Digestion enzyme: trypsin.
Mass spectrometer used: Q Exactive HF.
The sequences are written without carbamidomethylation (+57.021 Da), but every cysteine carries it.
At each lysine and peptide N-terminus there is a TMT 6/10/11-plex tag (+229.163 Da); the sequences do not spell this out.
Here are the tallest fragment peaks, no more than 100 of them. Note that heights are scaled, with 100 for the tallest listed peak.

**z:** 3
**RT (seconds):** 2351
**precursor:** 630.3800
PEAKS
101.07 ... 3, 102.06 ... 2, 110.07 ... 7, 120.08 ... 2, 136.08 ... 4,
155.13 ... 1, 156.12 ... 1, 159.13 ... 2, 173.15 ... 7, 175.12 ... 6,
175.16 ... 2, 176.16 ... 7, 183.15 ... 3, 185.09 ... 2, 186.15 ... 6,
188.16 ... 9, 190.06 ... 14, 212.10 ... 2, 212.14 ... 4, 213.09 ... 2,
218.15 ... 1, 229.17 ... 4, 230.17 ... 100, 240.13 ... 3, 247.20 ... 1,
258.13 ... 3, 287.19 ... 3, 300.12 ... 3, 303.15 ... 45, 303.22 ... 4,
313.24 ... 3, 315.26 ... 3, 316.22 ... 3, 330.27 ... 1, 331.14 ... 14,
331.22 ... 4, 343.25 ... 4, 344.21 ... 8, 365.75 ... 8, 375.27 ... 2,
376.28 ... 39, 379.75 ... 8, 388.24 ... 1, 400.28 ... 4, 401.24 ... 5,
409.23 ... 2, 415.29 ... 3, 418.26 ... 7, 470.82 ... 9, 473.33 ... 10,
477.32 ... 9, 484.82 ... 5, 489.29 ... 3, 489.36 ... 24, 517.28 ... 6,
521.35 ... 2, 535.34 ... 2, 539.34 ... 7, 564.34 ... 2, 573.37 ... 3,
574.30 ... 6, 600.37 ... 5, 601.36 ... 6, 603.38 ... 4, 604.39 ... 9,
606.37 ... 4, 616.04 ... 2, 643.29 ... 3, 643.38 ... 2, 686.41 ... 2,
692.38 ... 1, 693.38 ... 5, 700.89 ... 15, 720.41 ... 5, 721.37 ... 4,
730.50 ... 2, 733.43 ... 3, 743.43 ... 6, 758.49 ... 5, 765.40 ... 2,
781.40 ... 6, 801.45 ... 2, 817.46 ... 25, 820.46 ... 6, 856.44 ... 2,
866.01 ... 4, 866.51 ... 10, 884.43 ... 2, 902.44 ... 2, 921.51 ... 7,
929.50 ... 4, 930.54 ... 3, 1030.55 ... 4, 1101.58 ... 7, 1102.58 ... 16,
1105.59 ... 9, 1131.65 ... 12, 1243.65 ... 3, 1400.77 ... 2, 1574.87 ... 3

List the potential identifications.
#1 NGKPITSEDIK (90%)

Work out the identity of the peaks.
102.06	immonium E
230.17	whole tag
316.22	a1+
344.21	b1+
376.28	y1+
379.75	b3++
401.24	b2+
484.82	b5++
489.36	y2+
535.34	b6++
604.39	y3+
643.29	int. PITSED
643.38	b8++
692.38	b9-NH3++
700.89	b9++
730.50	a3+
733.43	y4+
758.49	b3+
820.46	y5+
921.51	y6+
1131.65	y8+
1400.77	b9+
Probable co-eluting peptide: TGEGFYK [z=2] - b2+ 388.24, b3+ 517.28, y2+ 539.34, b4+ 574.30, y3+ 686.41, b5+ 721.37, y4+ 743.43, y6+ 929.50